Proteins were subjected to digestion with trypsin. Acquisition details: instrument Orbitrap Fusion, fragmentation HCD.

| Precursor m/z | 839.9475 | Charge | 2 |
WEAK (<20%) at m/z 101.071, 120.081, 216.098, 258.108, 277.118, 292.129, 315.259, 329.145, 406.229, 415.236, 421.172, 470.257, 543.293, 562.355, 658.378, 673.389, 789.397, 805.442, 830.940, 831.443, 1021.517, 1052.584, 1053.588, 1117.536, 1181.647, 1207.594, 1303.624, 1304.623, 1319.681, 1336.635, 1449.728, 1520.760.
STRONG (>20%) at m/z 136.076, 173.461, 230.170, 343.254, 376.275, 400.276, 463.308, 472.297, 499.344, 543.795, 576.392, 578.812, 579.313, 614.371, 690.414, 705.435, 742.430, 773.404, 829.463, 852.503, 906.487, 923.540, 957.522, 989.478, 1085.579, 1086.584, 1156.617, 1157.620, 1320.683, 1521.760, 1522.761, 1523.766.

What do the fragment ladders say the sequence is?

The neutral mass is 1677.880 Da for the 2+ precursor at m/z 839.9475.

Series: y; read from: C-terminus; start: water plus a proton (19.018):
y1 376.275: +357.257 = K(+229.16)
y2 562.355: +186.080 = W
y3 690.414: +128.059 = Q
y4 805.442: +115.028 = D
y5 906.487: +101.045 = T
y6 1021.517: +115.030 = D
y7 1207.594: +186.077 = W
y8 1336.635: +129.041 = E
The last y ion falls 342.25 short of MH+, which corresponds to L/I with the terminal +229.16

b series from the N-terminal end, starting value H+ (1.007):
b1 343.254: +342.247 = L/I with the terminal +229.16
b2 472.297: +129.043 = E
b3 658.378: +186.081 = W
b4 773.404: +115.026 = D
b6 989.478: +216.074 = a gap that could be D + T, or E + S
b7 1117.536: +128.058 = Q
b8 1303.624: +186.088 = W
How far from the last b ion to MH+ minus water? 357.25 = K(+229.16)

Calculated mass 1677.877 Da; matched peptide [+229.1629]-IEWDTDQWK[+229.1629]. Caveat: nothing in these steps tells L from I.

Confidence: firm, 99%
Labelled peaks: 101.071 is Q immonium, 230.170 is whole tag, 315.259 is a1, 343.254 is b1, 376.275 is y1, 472.297 is b2, 562.355 is y2, 658.378 is b3, 673.389 is y3-NH3, 690.414 is y3, 773.404 is b4, 805.442 is y4, 830.940 is p-H2O 2+, 831.443 is p-H2O 2+ iso1, 906.487 is y5, 989.478 is b6, 1021.517 is y6, 1117.536 is b7, 1207.594 is y7, 1303.624 is b8, 1304.623 is b8 iso1, 1336.635 is y8